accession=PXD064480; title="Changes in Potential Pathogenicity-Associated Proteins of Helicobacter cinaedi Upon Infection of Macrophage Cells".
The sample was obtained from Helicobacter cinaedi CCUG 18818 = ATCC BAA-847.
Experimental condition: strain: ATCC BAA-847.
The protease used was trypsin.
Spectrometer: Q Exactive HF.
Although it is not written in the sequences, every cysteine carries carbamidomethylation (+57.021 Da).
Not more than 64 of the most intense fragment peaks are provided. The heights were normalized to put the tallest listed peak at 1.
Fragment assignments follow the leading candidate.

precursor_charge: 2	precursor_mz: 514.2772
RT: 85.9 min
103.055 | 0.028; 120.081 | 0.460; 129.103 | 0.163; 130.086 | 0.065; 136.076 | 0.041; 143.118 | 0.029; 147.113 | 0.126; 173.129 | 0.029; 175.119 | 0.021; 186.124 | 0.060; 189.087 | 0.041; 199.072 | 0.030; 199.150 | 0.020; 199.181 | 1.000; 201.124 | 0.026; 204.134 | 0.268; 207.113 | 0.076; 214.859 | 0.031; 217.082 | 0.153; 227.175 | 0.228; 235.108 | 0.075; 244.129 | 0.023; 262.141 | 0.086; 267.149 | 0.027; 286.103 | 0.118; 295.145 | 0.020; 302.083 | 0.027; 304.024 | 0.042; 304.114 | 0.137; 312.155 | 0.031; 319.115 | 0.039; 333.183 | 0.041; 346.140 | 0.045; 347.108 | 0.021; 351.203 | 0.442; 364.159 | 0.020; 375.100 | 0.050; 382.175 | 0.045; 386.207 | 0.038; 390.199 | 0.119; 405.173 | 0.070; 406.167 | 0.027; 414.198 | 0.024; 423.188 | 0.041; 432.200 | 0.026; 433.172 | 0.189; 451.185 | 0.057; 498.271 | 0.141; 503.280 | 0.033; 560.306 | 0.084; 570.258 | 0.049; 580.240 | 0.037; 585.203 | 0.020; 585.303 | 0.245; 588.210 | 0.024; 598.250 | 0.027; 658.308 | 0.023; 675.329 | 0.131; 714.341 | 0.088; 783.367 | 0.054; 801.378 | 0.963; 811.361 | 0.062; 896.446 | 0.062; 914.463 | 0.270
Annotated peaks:
y1 +K 147.11
y2 +G 204.13
y3 +F 351.20
y4 +F 498.27
y5 +S 585.30
y6 +E 714.34
y7 +S 801.38
y8 +L 914.46
b2 +IL 227.18
y1-18 129.10
y1-17 130.09
y2-18 186.12
y7-18 783.37
y8-18 896.45
a2 199.18
internal LS-28 173.13
internal SE-28 189.09
internal SE-18 199.07
internal LS 201.12
internal SF-28 207.11
internal SE 217.08
internal SF 235.11
internal FF-28 267.15
internal SES-18 286.10
internal FF 295.15
internal SES 304.11
internal SFF 382.18
internal SESF 451.19
immonium F 120.08
Matches: {"ILSESFFGK": "99%"}
Elemental formula: C49H74N10O14
Precursor mass error: +1.2 ppm
Cleavages seen: 8 of 8
From protein: Dihydroorotate dehydrogenase (quinone) (pyrD, A0AAI8MMI6)
Position in protein: 276-284
Order not shown by the fragments: none